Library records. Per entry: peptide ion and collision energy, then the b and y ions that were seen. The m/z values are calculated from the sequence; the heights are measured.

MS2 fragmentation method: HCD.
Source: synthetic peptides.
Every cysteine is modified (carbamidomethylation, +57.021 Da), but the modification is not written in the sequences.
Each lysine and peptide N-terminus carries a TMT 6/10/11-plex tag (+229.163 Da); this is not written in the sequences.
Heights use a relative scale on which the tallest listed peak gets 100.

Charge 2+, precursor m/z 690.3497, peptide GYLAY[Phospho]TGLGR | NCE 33
175.119 : 100% "y1"
232.140 : 86% "y2"
287.192 : 53% "b1"
345.224 : 34% "y3"
402.246 : 26% "y4"
450.255 : 95% "b2"
503.294 : 20% "y5"
563.339 : 65% "b3"
634.376 : 63% "b4"
746.323 : 25% "y6"
817.360 : 43% "y7"
877.406 : 36% "b5"
930.444 : 55% "y8"
978.453 : 18% "b6"
1035.475 : 72% "b7"
1093.508 : 23% "y9"
1148.559 : 55% "b8"
1205.581 : 51% "b9"

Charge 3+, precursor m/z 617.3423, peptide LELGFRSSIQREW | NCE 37
205.097 : 71% "y1"
343.254 : 28% "b1"
472.297 : 100% "b2"
473.290 : 63% "b6++"
490.241 : 14% "y3"
516.806 : 6% "b7++"
560.322 : 37% "b8++"
585.381 : 35% "b3"
616.864 : 62% "b9++"
633.323 : 9% "y10++"
642.402 : 90% "b4"
680.893 : 57% "b10++"
689.865 : 78% "y11++"
731.383 : 23% "y5"
754.386 : 42% "y12++"
789.471 : 20% "b5"
818.416 : 24% "y6"
905.448 : 51% "y7"

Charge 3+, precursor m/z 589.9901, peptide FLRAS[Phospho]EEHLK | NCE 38
313.713 : 30% "y3++"
323.716 : 38% "b3++"
359.234 : 10% "b4++"
376.276 : 100% "y1"
377.239 : 12% "b1"
378.234 : 9% "y4++"
442.733 : 2% "b5++"
489.360 : 89% "y2"
490.323 : 7% "b2"
571.776 : 14% "b7++"
626.419 : 54% "y3"
640.305 : 7% "b8++"
646.424 : 3% "b3"
717.461 : 2% "b4"
755.461 : 13% "y4"
884.504 : 7% "y5"

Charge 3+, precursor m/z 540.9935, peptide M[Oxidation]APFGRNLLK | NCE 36
245.184 : 2% "y2++"
376.276 : 100% "y1"
377.206 : 12% "b1"
436.798 : 3% "y5++"
448.243 : 25% "b2"
453.247 : 11% "b6++"
465.308 : 7% "y6++"
489.360 : 84% "y2"
510.268 : 3% "b7++"
538.843 : 5% "y7++"
545.295 : 2% "b3"
587.369 : 70% "y8++"
602.444 : 30% "y3"
622.887 : 88% "y9++"
716.487 : 42% "y4"
749.385 : 5% "b5"

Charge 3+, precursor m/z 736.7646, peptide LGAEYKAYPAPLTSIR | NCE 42
175.119 : 100% "y1"
288.203 : 15% "y2"
295.187 : 4% "y5++"
343.254 : 47% "b1"
343.713 : 4% "y6++"
375.235 : 13% "y3"
379.232 : 10% "y7++"
400.276 : 31% "b2"
471.313 : 30% "b3"
476.283 : 12% "y4"
560.842 : 59% "b6++"
589.367 : 5% "y5"
596.361 : 63% "b7++"
600.355 : 44% "b4"
677.892 : 58% "b8++"
686.420 : 31% "y6"
723.438 : 4% "y11++"
726.419 : 8% "b9++"
757.457 : 12% "y7"
761.937 : 36% "b10++"
763.419 : 17% "b5"
804.969 : 6% "y12++"
854.509 : 58% "y8"
867.006 : 3% "b12++"
869.490 : 2% "y13++"
905.009 : 1% "y14++"
917.529 : 1% "b13++"
933.520 : 5% "y15++"
1017.573 : 17% "y9"
1088.610 : 18% "y10"
1120.677 : 3% "b6"
1191.714 : 2% "b7"

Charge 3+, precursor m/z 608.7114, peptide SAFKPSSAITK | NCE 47
317.202 : 72% "b1"
376.276 : 71% "y1"
388.239 : 100% "b2"
446.786 : 29% "b4++"
477.323 : 80% "y2"
535.308 : 69% "b3"
538.829 : 13% "b6++"
582.345 : 38% "b7++"
590.407 : 28% "y3"
617.863 : 23% "b8++"
645.413 : 8% "y8++"
661.445 : 20% "y4"
674.405 : 7% "b9++"
748.477 : 15% "y5"
835.509 : 19% "y6"
892.566 : 9% "b4"
932.561 : 58% "y7"
1163.682 : 5% "b7"

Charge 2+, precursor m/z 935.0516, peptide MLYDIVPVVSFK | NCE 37
361.211 : 33% "b1"
376.276 : 20% "y1"
474.295 : 25% "b2"
523.344 : 15% "y2"
610.376 : 31% "y3"
637.358 : 12% "b3"
709.445 : 17% "y4"
752.385 : 100% "b4"
808.513 : 3% "y5"
865.469 : 47% "b5"
905.566 : 76% "y6"
964.538 : 42% "b6"
1004.634 : 14% "y7"
1061.590 : 2% "b7"
1117.718 : 9% "y8"
1160.659 : 4% "b8"
1232.745 : 6% "y9"
1259.727 : 2% "b9"
1395.808 : 5% "y10"
1508.893 : 3% "y11"

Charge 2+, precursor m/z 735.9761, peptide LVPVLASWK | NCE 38
343.254 : 100% "b1"
376.276 : 22% "y1"
442.323 : 91% "b2"
515.318 : 2% "y7++"
539.375 : 2% "b3"
562.355 : 12% "y2"
638.444 : 8% "b4"
649.387 : 19% "y3"
720.424 : 15% "y4"
751.528 : 7% "b5"
822.565 : 5% "b6"
833.508 : 11% "y5"
909.597 : 3% "b7"
932.577 : 3% "y6"
1029.629 : 46% "y7"
1128.698 : 6% "y8"

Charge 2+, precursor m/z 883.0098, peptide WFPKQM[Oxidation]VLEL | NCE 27
416.250 : 25% "b1"
563.318 : 35% "b2"
573.347 : 5% "b5++"
646.865 : 14% "b6++"
675.389 : 4% "y9++"
696.399 : 38% "b7++"
752.941 : 71% "b8++"
817.462 : 100% "b9++"
1017.629 : 4% "b4"
1202.702 : 22% "y8"
1349.770 : 14% "y9"

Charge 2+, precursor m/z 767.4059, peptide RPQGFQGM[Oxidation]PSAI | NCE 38
132.102 : 14% "y1"
203.139 : 20% "y2"
290.171 : 15% "y3"
386.271 : 49% "b1"
387.224 : 79% "y4"
472.269 : 31% "b6++"
483.324 : 1% "b2"
500.780 : 100% "b7++"
574.298 : 80% "b8++"
611.383 : 6% "b3"
622.824 : 7% "b9++"
666.340 : 32% "b10++"
668.404 : 5% "b4"
701.859 : 8% "b11++"
815.473 : 8% "b5"
943.531 : 15% "b6"
1000.553 : 24% "b7"
1147.588 : 17% "b8"